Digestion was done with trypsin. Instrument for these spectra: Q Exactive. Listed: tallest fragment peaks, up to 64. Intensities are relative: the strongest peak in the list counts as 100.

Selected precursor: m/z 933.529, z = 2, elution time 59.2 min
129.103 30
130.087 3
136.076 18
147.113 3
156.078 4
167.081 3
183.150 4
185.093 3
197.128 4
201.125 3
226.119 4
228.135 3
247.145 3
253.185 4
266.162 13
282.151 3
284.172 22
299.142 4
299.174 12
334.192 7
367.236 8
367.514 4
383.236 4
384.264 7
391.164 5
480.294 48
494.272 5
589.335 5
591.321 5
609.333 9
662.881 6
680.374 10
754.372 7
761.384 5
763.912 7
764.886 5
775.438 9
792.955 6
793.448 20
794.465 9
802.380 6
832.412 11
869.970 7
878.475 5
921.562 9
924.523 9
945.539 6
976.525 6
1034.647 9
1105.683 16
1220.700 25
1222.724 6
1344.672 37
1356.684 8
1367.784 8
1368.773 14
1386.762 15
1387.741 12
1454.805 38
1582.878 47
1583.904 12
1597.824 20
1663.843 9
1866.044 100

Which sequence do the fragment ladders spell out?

The precursor m/z of 933.529 at charge 2+ translates to a neutral mass of 1865.043 Da.

y ladder (C-terminus first), start = water + proton (19.018):
y1 147.113: +128.095 = K
y2 284.172: +137.059 = H
y3 383.236: +99.064 = V
y4 480.294: +97.058 = P
y5 609.333: +129.039 = E
y6 680.374: +71.041 = A
y7 793.448: +113.074 = L/I
y8 921.562: +128.114 = K
y9 1034.647: +113.085 = L/I
y10 1105.683: +71.036 = A
y11 1220.700: +115.017 = D
y12 1367.784: +147.084 = F
y13 1454.805: +87.021 = S
The gap from the last y ion to the whole peptide (MH+) is 411.25, which corresponds to unidentified residues

Take a proton (1.007) as the start and read the b series from the N-terminus:
b(n) 761.384: +760.377 = unidentified residues
b(n) 832.412: +71.028 = A
b(n) 1386.762: +554.350 = unidentified residues
b(n) 1582.878: +196.116 = tentatively P + V, order unknown
Last b ion to whole peptide (MH+, less water): 265.16 = tentatively H + K, order unknown

Reading, N- to C-terminus: [411.25]SFDALKLAEPVHK (unresolved stretches are given as masses). Any L could be I.

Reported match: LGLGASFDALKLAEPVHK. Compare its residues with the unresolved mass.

411.25: LGLGA, 411.248 by calculation
Total: 1865.041 Da calculated, 1865.043 Da from the precursor.

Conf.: high, 99%
Interpreted peaks:
1866.044  parent
480.294  y4
1582.878  b16
1454.805  y13
129.103  y1-18
1220.700  y11
284.172  y2
793.448  y7
1105.683  y10
1386.762  b14
1368.773  b14-18
266.162  y2-18
299.174  GLGA internal
832.412  b9
680.374  y6
775.438  y7-18
921.562  y8
609.333  y5
1034.647  y9
924.523  parent-18^2+
1367.784  y12
761.384  b8
591.321  y5-18
197.128  PV internal
383.236  y3
147.113  y1
228.135  GLG internal
130.087  y1-17